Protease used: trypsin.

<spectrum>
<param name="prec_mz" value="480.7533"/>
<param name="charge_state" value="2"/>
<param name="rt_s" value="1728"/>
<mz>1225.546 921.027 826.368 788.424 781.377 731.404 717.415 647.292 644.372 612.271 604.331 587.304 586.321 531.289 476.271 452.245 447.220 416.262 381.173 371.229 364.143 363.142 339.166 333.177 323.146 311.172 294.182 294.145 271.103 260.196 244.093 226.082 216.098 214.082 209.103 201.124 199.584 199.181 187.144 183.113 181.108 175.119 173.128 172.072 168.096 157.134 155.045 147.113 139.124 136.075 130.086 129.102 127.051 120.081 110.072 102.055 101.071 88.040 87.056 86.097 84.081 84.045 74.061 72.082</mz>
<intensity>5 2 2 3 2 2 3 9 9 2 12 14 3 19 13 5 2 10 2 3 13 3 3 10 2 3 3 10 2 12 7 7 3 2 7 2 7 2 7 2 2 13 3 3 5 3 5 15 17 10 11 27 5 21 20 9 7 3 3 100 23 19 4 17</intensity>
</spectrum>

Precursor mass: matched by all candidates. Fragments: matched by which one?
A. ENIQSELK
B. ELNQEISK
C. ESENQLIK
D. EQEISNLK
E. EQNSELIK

Answer: A
Totals of matched b and y ions: 6 for A, 3 for B, 2 for C, 2 for D and 2 for E.

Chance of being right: 99%
Peak labels:
m/z 147.113: y1
m/z 260.196: y2
m/z 476.271: y4
m/z 604.331: y5
m/z 717.415: y6
m/z 244.093: b2
m/z 129.102: y1-H2O
m/z 130.086: y1-NH3
m/z 371.229: y3-H2O
m/z 586.321: y5-H2O
m/z 587.304: y5-NH3
m/z 226.082: b2-H2O
m/z 339.166: b3-H2O
m/z 102.055: a1
m/z 216.098: a2
m/z 84.045: imm. E-H2O
m/z 84.081: imm. K-NH3
m/z 86.097: imm. L/I
m/z 87.056: imm. N
m/z 101.071: imm. Q